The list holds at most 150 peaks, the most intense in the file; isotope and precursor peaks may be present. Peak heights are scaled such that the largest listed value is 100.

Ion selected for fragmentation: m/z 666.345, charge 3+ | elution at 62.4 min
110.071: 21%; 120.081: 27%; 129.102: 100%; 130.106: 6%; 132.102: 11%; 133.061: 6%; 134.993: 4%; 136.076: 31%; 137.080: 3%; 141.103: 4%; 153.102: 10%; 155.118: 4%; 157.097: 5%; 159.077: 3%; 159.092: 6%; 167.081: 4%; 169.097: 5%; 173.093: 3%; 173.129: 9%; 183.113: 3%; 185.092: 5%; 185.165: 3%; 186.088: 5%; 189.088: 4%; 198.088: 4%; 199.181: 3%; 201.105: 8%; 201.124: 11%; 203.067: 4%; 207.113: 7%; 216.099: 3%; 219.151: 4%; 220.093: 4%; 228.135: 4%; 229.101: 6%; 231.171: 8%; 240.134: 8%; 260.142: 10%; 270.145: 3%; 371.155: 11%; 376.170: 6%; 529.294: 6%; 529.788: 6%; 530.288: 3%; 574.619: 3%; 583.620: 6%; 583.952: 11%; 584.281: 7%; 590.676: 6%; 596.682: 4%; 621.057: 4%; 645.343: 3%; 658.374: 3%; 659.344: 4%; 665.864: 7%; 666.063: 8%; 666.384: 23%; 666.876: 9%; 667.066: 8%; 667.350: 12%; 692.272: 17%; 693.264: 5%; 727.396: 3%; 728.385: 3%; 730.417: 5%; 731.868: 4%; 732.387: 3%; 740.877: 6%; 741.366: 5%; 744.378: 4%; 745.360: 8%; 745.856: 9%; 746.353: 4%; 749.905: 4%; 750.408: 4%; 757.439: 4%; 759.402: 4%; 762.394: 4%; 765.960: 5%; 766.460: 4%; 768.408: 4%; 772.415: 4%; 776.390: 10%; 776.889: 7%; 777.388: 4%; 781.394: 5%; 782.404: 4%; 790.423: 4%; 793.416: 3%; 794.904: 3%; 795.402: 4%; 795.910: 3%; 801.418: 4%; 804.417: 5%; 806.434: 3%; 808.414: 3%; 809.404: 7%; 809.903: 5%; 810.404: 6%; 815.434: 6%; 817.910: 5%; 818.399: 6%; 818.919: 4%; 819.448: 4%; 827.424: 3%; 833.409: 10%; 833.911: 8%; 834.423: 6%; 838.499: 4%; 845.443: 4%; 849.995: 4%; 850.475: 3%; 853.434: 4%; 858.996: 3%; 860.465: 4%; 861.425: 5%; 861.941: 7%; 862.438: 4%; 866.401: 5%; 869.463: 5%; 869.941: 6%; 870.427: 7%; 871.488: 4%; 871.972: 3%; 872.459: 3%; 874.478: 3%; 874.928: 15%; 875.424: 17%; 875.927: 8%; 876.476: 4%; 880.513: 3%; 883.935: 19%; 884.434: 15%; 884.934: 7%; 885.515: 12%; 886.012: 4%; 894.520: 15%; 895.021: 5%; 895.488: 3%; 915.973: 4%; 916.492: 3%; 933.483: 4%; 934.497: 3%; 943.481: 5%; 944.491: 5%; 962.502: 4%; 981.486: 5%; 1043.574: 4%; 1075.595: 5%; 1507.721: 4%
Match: MKCDVDIRKDLYANTVL
Confidence: firm, 98%
Molecular formula: C86H145N23O27S2; Theoretical neutral mass: 1996.0122 Da; Explained intensity: 22%; Bonds covered: 8 of 16; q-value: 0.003; Precursor neutral mass: 1996.013 Da; Order not shown by the fragments: M1-K2, C3-D6, I7-L11
Peak identities: 136.08 imm. Y, 883.94 b(15)²⁺, 692.27 b(6), 875.42 b(15)-H2O²⁺ isotope, 874.93 b(15)-H2O²⁺, 884.43 b(15)²⁺ isotope, 132.10 y(1), 833.41 b(14)²⁺, 776.39 b(13)²⁺, 260.14 b(2), 875.93 b(15)-H2O²⁺ 2nd isotope, 833.91 b(14)²⁺ isotope, 231.17 y(2), 884.93 b(15)²⁺ 2nd isotope, 776.89 b(13)²⁺ isotope, 740.88 b(12)²⁺, 869.46 y(15)²⁺, 777.39 b(13)²⁺ 2nd isotope, 933.48 b(16)²⁺, 731.87 b(12)-H2O²⁺, 659.34 b(11)²⁺, 137.08 imm. Y isotope

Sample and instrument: Organisms in this study: Escherichia coli and Homo sapiens. The sample: strain: A549; material: cells. The peptides under study were measured in the absence of a protease digestion step. Instrument used: Orbitrap Exploris 480. Fragmentation used: HCD.